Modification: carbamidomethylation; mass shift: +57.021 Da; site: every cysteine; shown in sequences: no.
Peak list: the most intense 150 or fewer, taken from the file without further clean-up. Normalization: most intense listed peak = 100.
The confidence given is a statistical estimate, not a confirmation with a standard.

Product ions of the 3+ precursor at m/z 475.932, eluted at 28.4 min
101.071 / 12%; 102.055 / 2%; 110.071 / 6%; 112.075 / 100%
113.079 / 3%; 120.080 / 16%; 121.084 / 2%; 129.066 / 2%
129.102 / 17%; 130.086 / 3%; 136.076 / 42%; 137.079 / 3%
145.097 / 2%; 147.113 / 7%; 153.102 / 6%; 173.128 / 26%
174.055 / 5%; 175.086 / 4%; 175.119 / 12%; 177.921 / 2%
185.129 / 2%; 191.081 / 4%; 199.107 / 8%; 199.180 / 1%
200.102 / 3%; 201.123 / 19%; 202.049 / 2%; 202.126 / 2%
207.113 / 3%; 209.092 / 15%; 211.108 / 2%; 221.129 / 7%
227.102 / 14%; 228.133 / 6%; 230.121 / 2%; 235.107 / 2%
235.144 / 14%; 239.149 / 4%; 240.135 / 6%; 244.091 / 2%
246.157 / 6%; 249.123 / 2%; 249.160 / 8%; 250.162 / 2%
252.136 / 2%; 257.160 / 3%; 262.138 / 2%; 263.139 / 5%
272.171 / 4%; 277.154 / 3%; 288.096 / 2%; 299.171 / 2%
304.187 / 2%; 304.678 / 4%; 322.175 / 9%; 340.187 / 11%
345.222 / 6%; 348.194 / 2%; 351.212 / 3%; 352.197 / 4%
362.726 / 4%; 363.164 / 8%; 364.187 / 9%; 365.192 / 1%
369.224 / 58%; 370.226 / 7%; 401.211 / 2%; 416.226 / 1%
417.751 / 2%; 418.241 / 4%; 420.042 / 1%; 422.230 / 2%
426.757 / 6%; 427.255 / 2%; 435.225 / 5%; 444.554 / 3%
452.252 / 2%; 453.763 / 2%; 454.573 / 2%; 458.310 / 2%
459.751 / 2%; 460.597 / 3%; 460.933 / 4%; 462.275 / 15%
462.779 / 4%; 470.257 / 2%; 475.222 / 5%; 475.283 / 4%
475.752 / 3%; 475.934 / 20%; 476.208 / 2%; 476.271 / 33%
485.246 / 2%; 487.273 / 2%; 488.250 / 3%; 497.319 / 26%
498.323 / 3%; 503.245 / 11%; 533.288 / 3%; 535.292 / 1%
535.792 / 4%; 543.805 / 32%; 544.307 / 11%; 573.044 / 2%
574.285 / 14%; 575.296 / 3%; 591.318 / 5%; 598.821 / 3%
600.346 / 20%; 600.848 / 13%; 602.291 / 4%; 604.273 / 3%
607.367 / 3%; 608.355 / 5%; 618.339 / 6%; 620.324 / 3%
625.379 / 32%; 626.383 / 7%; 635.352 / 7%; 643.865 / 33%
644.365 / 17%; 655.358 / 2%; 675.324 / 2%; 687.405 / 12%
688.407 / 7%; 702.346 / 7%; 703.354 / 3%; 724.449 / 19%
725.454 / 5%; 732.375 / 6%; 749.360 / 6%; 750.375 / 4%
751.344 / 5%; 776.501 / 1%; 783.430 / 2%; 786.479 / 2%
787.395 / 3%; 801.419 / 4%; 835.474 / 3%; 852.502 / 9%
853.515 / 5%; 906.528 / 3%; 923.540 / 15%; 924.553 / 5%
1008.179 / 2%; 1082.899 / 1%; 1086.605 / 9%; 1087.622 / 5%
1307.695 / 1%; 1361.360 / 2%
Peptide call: (+42.01)-PSLYAQVQKPPR
Est. probability: 0.99
Modified residues: acetylation on the N-terminus
Molecular formula: C65H104N18O18
Monoisotopic mass: 1424.7776 Da
Bond coverage: 11 of 11
From protein: Cadherin-5 (CDH5, P33151)
Protein's organism: Homo sapiens
Residues the ladder does not order: none
Fragment annotation: 112.075 -> a1 | 369.224 -> y3 | 136.076 -> Imm-Y | 643.865 -> y11++ | 476.271 -> prec+++ 13C | 625.379 -> y5 | 543.805 -> y9++ | 173.128 -> int(SL-CO) | 497.319 -> y4 | 600.346 -> y10++ | 475.934 -> prec+++ | 201.123 -> int(SL) | 724.449 -> y6 | 644.365 -> y11++ 13C | 462.275 -> y8++ | 209.092 -> b2-H2O | 923.540 -> y8 | 574.285 -> b5 | 227.102 -> b2 | 600.848 -> y10++ 13C | 175.119 -> y1 | 101.071 -> Imm-Q | 503.245 -> b4 | 340.187 -> b3 | 544.307 -> y9++ 13C | 852.502 -> y7 | 322.175 -> b3-H2O | 364.187 -> int(SLY) | 1086.605 -> y9 | 249.160 -> y4++ | 199.107 -> a2 | 363.164 -> int(YAQ) | 370.226 -> y3 13C | 702.346 -> b6 | 635.352 -> y11-NH3++ | 626.383 -> y5 13C | 228.133 -> int(QV) | 426.757 -> y7++ | 608.355 -> y5-NH3 | 435.225 -> int(SLYA) | 725.454 -> y6 13C | 272.171 -> y2 | 304.678 -> y5-NH3++ | 352.197 -> y3-NH3 | 362.726 -> y6++ | 462.779 -> y8++ 13C | 418.241 -> y7-NH3++ | 801.419 -> b7 | 200.102 -> int(AQ) | 703.354 -> b6 13C | 498.323 -> y4 13C | 257.160 -> int(QK) | 113.079 -> a1 13C | 351.212 -> y3-H2O | 277.154 -> int(LY) | 835.474 -> y7-NH3 | 137.079 -> Imm-Y 13C | 207.113 -> int(YA-CO) | 470.257 -> prec-NH3+++ | 453.763 -> y8-NH3++ | 299.171 -> int(AQV) | 235.107 -> int(YA) | 348.194 -> int(LYA) | 427.255 -> y7++ 13C | 202.126 -> int(SL) 13C | 365.192 -> int(SLY) 13C | 535.292 -> y9-NH3++

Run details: Source species: Homo sapiens. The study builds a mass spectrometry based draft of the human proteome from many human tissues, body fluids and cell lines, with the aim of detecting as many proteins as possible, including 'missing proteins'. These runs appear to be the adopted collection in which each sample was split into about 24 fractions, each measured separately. The proteins underwent trypsin digestion. Method used for fragmentation: HCD.